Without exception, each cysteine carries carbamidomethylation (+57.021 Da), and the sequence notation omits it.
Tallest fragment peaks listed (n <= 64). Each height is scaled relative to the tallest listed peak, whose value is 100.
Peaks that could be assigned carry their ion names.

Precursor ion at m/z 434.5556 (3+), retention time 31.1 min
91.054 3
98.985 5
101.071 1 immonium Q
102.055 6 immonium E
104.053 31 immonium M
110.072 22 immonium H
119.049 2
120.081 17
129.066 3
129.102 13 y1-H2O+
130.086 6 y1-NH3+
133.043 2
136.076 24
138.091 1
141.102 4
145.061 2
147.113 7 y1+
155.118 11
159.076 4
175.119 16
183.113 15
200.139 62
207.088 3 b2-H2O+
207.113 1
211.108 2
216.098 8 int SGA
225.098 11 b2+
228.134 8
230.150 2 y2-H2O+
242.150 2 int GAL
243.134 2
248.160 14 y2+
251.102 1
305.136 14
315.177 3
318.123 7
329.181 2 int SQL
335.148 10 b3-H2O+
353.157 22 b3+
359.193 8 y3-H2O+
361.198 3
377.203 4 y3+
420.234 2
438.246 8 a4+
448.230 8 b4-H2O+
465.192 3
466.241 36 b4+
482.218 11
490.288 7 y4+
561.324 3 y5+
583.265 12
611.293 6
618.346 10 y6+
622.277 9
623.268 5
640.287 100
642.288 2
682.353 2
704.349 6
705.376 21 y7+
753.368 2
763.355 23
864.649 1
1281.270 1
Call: HSQLMSGALETK
Confidence: 0.99
Could also be: none
Modified residues: none; Theoretical neutral mass: 1300.6445 Da; Bond coverage: 10 of 11; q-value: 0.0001; Protein: Small ribosomal subunit protein uS13 (G4VH28); Precursor neutral mass: 1300.645 Da

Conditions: The sample was obtained from Schistosoma mansoni. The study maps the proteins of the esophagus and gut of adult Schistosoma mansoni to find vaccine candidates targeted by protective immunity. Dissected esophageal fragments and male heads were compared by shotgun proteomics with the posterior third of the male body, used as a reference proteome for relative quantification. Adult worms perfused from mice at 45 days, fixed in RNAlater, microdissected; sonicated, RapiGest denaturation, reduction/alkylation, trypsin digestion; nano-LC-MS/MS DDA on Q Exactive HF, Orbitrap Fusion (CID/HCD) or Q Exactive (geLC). The sample: material: esophageal fragment; time: adult, 45 days after mouse infection. Digestion: trypsin.